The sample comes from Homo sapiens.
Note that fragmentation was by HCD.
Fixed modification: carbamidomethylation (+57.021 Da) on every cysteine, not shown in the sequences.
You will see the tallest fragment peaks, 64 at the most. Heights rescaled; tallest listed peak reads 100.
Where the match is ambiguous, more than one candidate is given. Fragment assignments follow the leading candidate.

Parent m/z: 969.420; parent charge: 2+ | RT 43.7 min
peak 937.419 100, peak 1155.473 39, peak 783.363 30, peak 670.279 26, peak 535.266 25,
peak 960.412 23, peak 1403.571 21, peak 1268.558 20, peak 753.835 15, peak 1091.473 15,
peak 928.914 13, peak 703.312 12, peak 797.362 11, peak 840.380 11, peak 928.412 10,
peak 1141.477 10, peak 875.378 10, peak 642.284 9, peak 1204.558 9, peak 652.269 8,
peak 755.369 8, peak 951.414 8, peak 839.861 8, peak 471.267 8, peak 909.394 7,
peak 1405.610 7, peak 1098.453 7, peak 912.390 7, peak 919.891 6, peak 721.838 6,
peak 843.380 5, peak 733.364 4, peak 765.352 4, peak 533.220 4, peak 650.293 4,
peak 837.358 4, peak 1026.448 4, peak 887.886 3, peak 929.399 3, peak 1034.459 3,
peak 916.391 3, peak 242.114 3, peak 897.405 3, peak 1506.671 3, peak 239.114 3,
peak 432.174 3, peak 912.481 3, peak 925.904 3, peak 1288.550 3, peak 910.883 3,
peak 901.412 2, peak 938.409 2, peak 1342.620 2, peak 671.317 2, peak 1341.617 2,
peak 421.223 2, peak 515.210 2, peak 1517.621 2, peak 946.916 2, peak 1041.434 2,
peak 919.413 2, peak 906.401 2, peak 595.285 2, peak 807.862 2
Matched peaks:
- precursor-CH4SO 2+, 937.419
- y10, 1155.473
- b8, 783.363
- b7, 670.279
- y4, 535.266
- precursor-H2O 2+, 960.412
- b14, 1403.571
- y11, 1268.558
- y13 2+, 753.835
- y10-CH4SO, 1091.473
- y12 2+, 703.312
- y6, 797.362
- b9, 840.380
- b12, 1141.477
- y16 2+, 875.378
- a7, 642.284
- y11-CH4SO, 1204.558
- b7-H2O, 652.269
- a8, 755.369
- y15 2+, 839.861
- y4-CH4SO, 471.267
- y12, 1405.610
- y9, 1098.453
- y7, 912.390
- y13-CH4SO 2+, 721.838
- y16-CH4SO 2+, 843.380
- y6-CH4SO, 733.364
- b8-H2O, 765.352
- b6, 533.220
- y5, 650.293
- b16 2+, 837.358
- b11, 1026.448
- y9-CH4SO, 1034.459
- b3-H2O, 242.114
- b10, 897.405
- y13, 1506.671
- internal-TH, 239.114
- b5, 432.174
- y17 2+, 925.904
- b13, 1288.550
- b17 2+, 910.883
- y12-CH4SO isotope, 1342.620
- y12-CH4SO 2+, 671.317
- y12-CH4SO, 1341.617
- y3, 421.223
- b6-H2O, 515.210
- b15, 1517.621
- y8, 1041.434
- y15-CH4SO 2+, 807.862
Peptide call: STAGDTHLGGEDFDNRM[Oxidation]V
P(correct): 99%
Other candidates: none
Molecular formula: C78H120N24O32S | Bonds covered: 16 of 17